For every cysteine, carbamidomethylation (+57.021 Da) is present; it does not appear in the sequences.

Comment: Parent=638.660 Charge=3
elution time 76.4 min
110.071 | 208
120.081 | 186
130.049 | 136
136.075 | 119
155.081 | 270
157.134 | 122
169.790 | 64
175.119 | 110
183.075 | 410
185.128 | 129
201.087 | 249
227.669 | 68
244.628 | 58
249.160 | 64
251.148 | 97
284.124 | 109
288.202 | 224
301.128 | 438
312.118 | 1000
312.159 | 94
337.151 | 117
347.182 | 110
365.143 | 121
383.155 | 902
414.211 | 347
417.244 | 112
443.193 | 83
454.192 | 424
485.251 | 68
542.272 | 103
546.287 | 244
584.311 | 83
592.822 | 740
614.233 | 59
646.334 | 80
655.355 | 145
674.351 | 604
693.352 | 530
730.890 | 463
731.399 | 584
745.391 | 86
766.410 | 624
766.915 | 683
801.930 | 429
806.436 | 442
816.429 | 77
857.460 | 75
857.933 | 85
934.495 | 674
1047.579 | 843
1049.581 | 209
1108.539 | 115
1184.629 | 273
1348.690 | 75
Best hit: EAE[Dehydrated]AAIYHLQLFEELR (very likely, 85%)
Modifications: dehydration on E3
Calculated mass: 1912.9683 Da
Intensity explained: 84%
Cleavages seen: 14 of 15
Annotated peaks:
110.071 | 208 = imm H
120.081 | 186 = imm F
130.049 | 136 = ?
136.075 | 119 = imm Y
155.081 | 270 = ?
157.134 | 122 = AI-CO internal
169.790 | 64 = ?
175.119 | 110 = y1
183.075 | 410 = b2-H2O
185.128 | 129 = AI internal
201.087 | 249 = b2
227.669 | 68 = ?
244.628 | 58 = ?
249.160 | 64 = ?
251.148 | 97 = HL internal
284.124 | 109 = a3
288.202 | 224 = y2
301.128 | 438 = YH internal
312.118 | 1000 = b3
312.159 | 94 = ?
337.151 | 117 = ?
347.182 | 110 = y5++
365.143 | 121 = b4-H2O
383.155 | 902 = b4
414.211 | 347 = IYH internal
417.244 | 112 = y3
443.193 | 83 = ?
454.192 | 424 = b5
485.251 | 68 = AIYH internal
542.272 | 103 = YHLQ internal
546.287 | 244 = y4
584.311 | 83 = y9-NH3++
592.822 | 740 = y9++
614.233 | 59 = ?
646.334 | 80 = ?
655.355 | 145 = ?
674.351 | 604 = y10++
693.352 | 530 = y5
730.890 | 463 = y11++
731.399 | 584 = ?
745.391 | 86 = ?
766.410 | 624 = y12++
766.915 | 683 = y12++ M+1
801.930 | 429 = y13++
806.436 | 442 = y6
816.429 | 77 = ?
857.460 | 75 = y14++
857.933 | 85 = ?
934.495 | 674 = y7
1047.579 | 843 = y8
1049.581 | 209 = ?
1108.539 | 115 = b10
1184.629 | 273 = y9
1348.690 | 75 = ?

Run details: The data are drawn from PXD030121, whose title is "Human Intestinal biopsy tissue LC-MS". Sampled organism(s): Homo sapiens. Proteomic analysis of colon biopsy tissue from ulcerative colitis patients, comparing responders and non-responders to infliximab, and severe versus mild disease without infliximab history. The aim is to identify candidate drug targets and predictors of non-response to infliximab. The sample: material: colon biopsy tissue; clinical group: severe ulcerative colitis; treatment: none (no infliximab history). Peptides were generated by digestion with trypsin. Setup: Orbitrap Exploris 480, HCD.